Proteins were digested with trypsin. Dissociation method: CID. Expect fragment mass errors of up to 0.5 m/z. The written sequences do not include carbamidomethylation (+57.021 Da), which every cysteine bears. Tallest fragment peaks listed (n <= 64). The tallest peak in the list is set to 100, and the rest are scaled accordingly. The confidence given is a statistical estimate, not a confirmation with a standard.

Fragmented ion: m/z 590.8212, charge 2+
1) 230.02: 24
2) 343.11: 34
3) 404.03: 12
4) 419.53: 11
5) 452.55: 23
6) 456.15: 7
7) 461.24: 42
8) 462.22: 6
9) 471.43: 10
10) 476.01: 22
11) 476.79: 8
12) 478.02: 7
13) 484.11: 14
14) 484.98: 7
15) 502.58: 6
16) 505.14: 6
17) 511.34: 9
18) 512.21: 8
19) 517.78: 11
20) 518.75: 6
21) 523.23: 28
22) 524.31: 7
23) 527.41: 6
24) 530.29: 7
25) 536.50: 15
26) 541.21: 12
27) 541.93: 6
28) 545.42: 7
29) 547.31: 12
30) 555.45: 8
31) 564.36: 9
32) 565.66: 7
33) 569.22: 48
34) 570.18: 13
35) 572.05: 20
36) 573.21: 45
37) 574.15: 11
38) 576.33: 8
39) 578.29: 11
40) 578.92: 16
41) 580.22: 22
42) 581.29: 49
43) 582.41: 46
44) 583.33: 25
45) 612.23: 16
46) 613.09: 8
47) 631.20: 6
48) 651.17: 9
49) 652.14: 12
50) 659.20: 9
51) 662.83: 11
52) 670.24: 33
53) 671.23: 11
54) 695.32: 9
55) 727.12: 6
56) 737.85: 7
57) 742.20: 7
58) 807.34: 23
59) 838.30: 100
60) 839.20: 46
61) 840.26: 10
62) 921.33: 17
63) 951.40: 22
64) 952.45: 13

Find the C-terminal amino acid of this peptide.
R = arginine.

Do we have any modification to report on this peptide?
No modification to report.

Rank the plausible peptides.
TQLPTAPEAPR (prob. 0.95)

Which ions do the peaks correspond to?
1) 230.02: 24 [b2+]
2) 343.11: 34 [y3+ or b3+]
3) 404.03: 12 [?]
4) 419.53: 11 [?]
5) 452.55: 23 [?]
6) 456.15: 7 [?]
7) 461.24: 42 [?]
8) 462.22: 6 [?]
9) 471.43: 10 [?]
10) 476.01: 22 [?]
11) 476.79: 8 [?]
12) 478.02: 7 [?]
13) 484.11: 14 [?]
14) 484.98: 7 [?]
15) 502.58: 6 [?]
16) 505.14: 6 [?]
17) 511.34: 9 [?]
18) 512.21: 8 [?]
19) 517.78: 11 [?]
20) 518.75: 6 [?]
21) 523.23: 28 [b5-H2O+]
22) 524.31: 7 [?]
23) 527.41: 6 [?]
24) 530.29: 7 [?]
25) 536.50: 15 [?]
26) 541.21: 12 [b5+]
27) 541.93: 6 [?]
28) 545.42: 7 [?]
29) 547.31: 12 [?]
30) 555.45: 8 [?]
31) 564.36: 9 [?]
32) 565.66: 7 [?]
33) 569.22: 48 [y5+]
34) 570.18: 13 [y5+ iso1]
35) 572.05: 20 [?]
36) 573.21: 45 [?]
37) 574.15: 11 [?]
38) 576.33: 8 [?]
39) 578.29: 11 [?]
40) 578.92: 16 [?]
41) 580.22: 22 [?]
42) 581.29: 49 [?]
43) 582.41: 46 [?]
44) 583.33: 25 [?]
45) 612.23: 16 [b6+]
46) 613.09: 8 [b6+ iso1]
47) 631.20: 6 [?]
48) 651.17: 9 [?]
49) 652.14: 12 [?]
50) 659.20: 9 [?]
51) 662.83: 11 [?]
52) 670.24: 33 [?]
53) 671.23: 11 [?]
54) 695.32: 9 [?]
55) 727.12: 6 [?]
56) 737.85: 7 [?]
57) 742.20: 7 [?]
58) 807.34: 23 [?]
59) 838.30: 100 [y8+ or b8+]
60) 839.20: 46 [?]
61) 840.26: 10 [?]
62) 921.33: 17 [?]
63) 951.40: 22 [y9+]
64) 952.45: 13 [y9+ iso1]

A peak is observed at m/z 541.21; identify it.
It is b5+ at m/z 541.21: the first 5 residues (TQLPT), charge 1+.

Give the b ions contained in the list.
b2, b5 and b6.

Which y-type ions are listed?
y5 and y9.